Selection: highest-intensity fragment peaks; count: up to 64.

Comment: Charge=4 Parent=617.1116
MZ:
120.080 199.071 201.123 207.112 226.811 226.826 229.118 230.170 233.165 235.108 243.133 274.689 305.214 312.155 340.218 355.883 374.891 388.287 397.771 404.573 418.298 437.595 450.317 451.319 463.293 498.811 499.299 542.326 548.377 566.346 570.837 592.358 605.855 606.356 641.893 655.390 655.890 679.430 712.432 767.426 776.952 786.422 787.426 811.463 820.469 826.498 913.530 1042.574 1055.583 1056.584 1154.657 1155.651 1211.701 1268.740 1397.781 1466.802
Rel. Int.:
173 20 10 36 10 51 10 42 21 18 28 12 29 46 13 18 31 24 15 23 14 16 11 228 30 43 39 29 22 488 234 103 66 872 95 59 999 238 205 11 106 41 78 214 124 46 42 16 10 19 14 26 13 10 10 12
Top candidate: [+304.2071]-K[+304.2071]GMASGAVIESFLDK[+304.2071]
Probability correct: 0.99
Close rivals: nothing close
Mods: a TMTpro tag on the N-terminus, a TMTpro tag on K1 and a TMTpro tag on K15; Molecular formula: C92[13C]21H188N20[15N]6O31S; Explained intensity: 82%; Cleavages seen: 13 of 14; Measured neutral mass: 2464.417 Da
Ions assigned: [(655.89, "b8^2"), (606.36, "b7^2"), (566.35, "y2"), (679.43, "y3"), (570.84, "b6^2"), (451.32, "y1"), (811.46, "b11-H2O^2"), (712.43, "b9^2"), (120.08, "Imm-F"), (820.47, "b11^2"), (776.95, "b10^2"), (826.50, "y4"), (498.81, "b4^2"), (913.53, "y5"), (207.11, "int. SF-CO"), (463.29, "b3^2"), (305.21, "cleaved tag"), (542.33, "b5^2"), (243.13, "int. IE"), (1155.65, "y7"), (235.11, "int. SF"), (1042.57, "y6"), (397.77, "b2^2"), (340.22, "y3^2"), (1211.70, "b7"), (229.12, "int. LD"), (201.12, "int. LD-CO")]

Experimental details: Digested with trypsin. Mass spectrometer: Orbitrap Fusion Lumos.